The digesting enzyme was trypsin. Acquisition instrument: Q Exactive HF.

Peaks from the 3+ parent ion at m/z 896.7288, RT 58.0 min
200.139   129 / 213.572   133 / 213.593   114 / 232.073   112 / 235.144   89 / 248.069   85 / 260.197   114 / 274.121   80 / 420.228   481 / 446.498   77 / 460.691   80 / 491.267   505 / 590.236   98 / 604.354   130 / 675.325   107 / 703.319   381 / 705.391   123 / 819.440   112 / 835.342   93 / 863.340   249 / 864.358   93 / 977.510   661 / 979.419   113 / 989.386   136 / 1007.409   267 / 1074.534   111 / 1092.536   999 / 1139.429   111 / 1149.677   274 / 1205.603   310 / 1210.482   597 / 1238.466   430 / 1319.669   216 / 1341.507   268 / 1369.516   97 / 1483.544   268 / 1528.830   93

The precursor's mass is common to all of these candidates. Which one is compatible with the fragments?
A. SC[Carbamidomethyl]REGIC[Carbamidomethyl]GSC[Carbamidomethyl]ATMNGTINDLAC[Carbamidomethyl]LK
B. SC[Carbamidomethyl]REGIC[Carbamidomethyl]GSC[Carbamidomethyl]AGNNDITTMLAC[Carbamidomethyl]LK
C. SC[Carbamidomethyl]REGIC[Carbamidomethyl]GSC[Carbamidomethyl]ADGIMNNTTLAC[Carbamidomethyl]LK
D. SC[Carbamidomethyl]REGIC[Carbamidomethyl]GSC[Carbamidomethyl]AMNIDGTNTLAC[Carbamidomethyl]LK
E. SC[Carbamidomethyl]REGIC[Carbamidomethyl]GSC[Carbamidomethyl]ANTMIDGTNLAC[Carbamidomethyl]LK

Choice D, SC[Carbamidomethyl]REGIC[Carbamidomethyl]GSC[Carbamidomethyl]AMNIDGTNTLAC[Carbamidomethyl]LK. Matched b and y ions by option: 12 for A, 11 for B, 12 for C, 19 for D and 12 for E.

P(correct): 99%
What each peak is: y2 +LK at 260.197, y3 +C[Carbamidomethyl] at 420.228, y4 +A at 491.267, y5 +L at 604.354, y6 +T at 705.391, y7 +N at 819.440, y9 +GT at 977.510, y10 +D at 1092.536, y11 +I at 1205.603, y12 +N at 1319.669, b2 +SC[Carbamidomethyl] at 248.069, b5 +REG at 590.236, b6 +I at 703.319, b7 +C[Carbamidomethyl] at 863.340, b8^2 +G at 460.691, b9 +S at 1007.409, b11 +C[Carbamidomethyl]A at 1238.466, b12 +M at 1369.516, b13 +N at 1483.544, y10-18 at 1074.534, b9-18 at 989.386, a6 at 675.325, a11 at 1210.482, int. C[Carbamidomethyl]A at 232.073, int. IC[Carbamidomethyl] at 274.121